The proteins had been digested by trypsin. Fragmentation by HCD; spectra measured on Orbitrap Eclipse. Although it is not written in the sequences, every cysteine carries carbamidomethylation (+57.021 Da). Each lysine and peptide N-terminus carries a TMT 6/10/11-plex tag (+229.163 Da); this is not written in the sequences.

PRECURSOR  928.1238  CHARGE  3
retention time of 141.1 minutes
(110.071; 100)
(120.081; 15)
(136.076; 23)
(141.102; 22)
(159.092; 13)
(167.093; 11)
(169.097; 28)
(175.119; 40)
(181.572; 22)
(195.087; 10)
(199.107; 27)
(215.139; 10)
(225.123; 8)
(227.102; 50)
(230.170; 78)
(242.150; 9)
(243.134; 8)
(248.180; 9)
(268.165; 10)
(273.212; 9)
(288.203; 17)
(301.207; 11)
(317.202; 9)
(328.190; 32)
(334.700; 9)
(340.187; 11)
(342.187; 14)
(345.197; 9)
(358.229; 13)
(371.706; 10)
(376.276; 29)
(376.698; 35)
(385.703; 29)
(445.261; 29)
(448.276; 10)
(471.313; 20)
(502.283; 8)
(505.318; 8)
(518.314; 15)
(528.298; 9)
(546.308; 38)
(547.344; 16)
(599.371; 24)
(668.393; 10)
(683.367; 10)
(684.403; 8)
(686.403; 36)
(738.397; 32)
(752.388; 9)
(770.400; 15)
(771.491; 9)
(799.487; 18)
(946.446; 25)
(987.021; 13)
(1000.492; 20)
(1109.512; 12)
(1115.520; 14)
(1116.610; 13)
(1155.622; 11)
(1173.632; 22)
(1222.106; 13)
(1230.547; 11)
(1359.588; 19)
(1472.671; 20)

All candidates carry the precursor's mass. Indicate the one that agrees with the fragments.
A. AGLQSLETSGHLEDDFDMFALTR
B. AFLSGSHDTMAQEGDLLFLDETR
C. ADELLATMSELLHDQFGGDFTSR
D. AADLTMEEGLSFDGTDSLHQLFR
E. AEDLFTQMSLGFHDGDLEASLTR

AGLQSLETSGHLEDDFDMFALTR, choice A.

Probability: 0.99
Fragment ions:
- 110.071: immonium H
- 230.170: cleaved tag
- 175.119: y1
- 686.403: b5
- 738.397: y6
- 599.371: b4
- 1173.632: b10
- 471.313: b3
- 1472.671: y12
- 1000.492: y8
- 1359.588: y11
- 799.487: b6
- 120.081: immonium F
- 1115.520: y9
- 358.229: b2
- 1116.610: b9
- 301.207: b1
- 1230.547: y10
- 1155.622: b10-H2O
- 668.393: b5-H2O
- 273.212: a1
- 771.491: a6